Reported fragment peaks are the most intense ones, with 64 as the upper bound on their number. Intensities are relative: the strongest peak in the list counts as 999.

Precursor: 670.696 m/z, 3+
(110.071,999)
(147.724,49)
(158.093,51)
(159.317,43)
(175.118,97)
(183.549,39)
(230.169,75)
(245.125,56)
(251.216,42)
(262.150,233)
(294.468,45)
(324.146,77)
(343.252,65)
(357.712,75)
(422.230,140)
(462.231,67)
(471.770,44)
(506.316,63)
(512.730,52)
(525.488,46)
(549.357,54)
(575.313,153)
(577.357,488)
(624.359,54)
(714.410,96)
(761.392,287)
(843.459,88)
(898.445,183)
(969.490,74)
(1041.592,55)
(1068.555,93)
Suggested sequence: (tmt)-LYAHEVVAHWIAESR
Probability correct: 0.99
Modifications: a TMT 6/10/11-plex tag on the N-terminus
Calculated monoisotopic mass: 2009.0686 Da
Bond coverage: 13 of 14
Protein match: Acyl-CoA dehydrogenase family member 11 (ACAD11, Q709F0)
Neutral mass: 2009.066 Da
Marked peaks: 110.071: H immonium, 158.093: y1-NH3, 175.118: y1, 230.169: tag ion, 245.125: y2-NH3, 262.150: y2, 324.146: internal-HW, 343.252: b1, 357.712: b4²⁺, 422.230: b5²⁺, 462.231: y4, 471.770: b6²⁺, 506.316: b2, 549.357: a3, 575.313: y5, 577.357: b3, 714.410: b4, 761.392: y6, 843.459: b5, 898.445: y7, 969.490: y8, 1041.592: b7, 1068.555: y9

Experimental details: The sample is from Homo sapiens. Lysate mix (HEK293, K-562, placenta, HepG2) incubated with kinobeads and inhibitor dose series (30 uM start, 5-fold dilution); TMT labelled, no offline fractionation, Orbitrap LC-MS/MS. The sample: material: lysate mix of HEK293, K-562, HepG2 cells and placenta; method: kinobeads pull-down, TMT labelled. Cleavage enzyme: trypsin.